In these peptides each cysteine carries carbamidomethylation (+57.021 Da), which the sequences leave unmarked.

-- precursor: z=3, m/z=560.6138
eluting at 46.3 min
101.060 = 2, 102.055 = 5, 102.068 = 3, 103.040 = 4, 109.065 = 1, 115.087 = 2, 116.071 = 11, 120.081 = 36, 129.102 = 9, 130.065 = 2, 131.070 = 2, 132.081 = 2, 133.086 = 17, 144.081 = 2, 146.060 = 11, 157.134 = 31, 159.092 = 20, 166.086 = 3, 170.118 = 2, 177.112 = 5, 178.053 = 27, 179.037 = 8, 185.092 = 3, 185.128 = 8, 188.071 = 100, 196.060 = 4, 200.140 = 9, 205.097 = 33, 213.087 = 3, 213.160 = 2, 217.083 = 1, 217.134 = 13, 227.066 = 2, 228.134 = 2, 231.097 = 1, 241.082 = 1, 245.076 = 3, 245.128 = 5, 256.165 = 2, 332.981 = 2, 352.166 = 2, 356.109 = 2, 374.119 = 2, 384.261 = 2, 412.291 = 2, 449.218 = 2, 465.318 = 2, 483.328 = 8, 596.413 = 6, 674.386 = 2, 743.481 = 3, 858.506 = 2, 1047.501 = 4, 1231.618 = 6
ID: AIAKVLFDEEDPFW
Conf.: 99%
Competing matches: none
Formula: C81H114N16O23 | Calculated mass: 1678.8243 Da | Backbone bonds with an ion: 10 of 13 | Precursor neutral mass: 1678.820 Da
Ions assigned: 205.097: y_1, 352.166: y_2, 449.218: y_3, 185.128: b_2, 256.165: b_3, 384.261: b_4, 483.328: b_5, 596.413: b_6, 743.481: b_7, 858.506: b_8, 1231.618: b_11, 465.318: b_5-18, 157.134: a_2, 356.109: int DEE-18, 374.119: int DEE, 412.291: int IAKV, 102.055: immonium E, 120.081: immonium F, 159.092: immonium W

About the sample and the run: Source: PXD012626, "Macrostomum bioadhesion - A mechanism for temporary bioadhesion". The specimen is from Macrostomum lignano. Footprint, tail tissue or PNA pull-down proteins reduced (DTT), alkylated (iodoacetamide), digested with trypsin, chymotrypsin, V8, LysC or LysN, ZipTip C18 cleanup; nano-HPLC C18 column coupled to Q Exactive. The sample: strain: DV1; material: adhesive footprints. Protease used: chymotrypsin. The spectra come from Q Exactive, and fragmentation was by HCD.